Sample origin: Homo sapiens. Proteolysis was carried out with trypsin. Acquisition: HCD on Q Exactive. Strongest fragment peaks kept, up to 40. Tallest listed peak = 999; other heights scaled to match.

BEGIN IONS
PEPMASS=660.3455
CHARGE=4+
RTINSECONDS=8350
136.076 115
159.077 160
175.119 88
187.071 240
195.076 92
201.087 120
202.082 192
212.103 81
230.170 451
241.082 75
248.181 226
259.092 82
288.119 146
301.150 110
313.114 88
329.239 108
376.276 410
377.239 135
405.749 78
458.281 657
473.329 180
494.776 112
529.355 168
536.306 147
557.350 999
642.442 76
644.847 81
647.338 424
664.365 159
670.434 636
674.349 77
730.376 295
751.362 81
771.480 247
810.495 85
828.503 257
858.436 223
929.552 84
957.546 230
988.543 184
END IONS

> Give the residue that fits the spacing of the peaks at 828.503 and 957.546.
The distance between the peaks is 129.043, which fits the residue mass of glutamate (E), 129.043.

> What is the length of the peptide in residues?
Its length is 19 residues.

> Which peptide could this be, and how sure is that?
(tmt)-VEVITGEEAESNVLQM(ox)QC(cam)K(tmt)
Reliability: 90%

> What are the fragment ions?
557.350	b(3)
458.281	b(2)
670.434	b(4)
230.170	intact tag
647.338	y(3)-17
376.276	y(1)
828.503	b(6)
771.480	b(5)
187.071	int GE
957.546	b(7)
202.082	int SN
988.543	y(6)-64
529.355	a(3)
159.077	int TG
664.365	y(3)
536.306	y(2)
288.119	int TGE
201.087	int EA
301.150	int SNV
329.239	b(1)
810.495	b(6)-18
929.552	a(7)
259.092	int EE
642.442	a(4)
241.082	int EE-18

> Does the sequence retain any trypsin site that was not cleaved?
Count: 0.

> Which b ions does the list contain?
b1, b2, b3, b4, b5, b6 and b7.

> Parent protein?
Ran-binding protein 3 (RANBP3, Q9H6Z4), residues 389 to 407.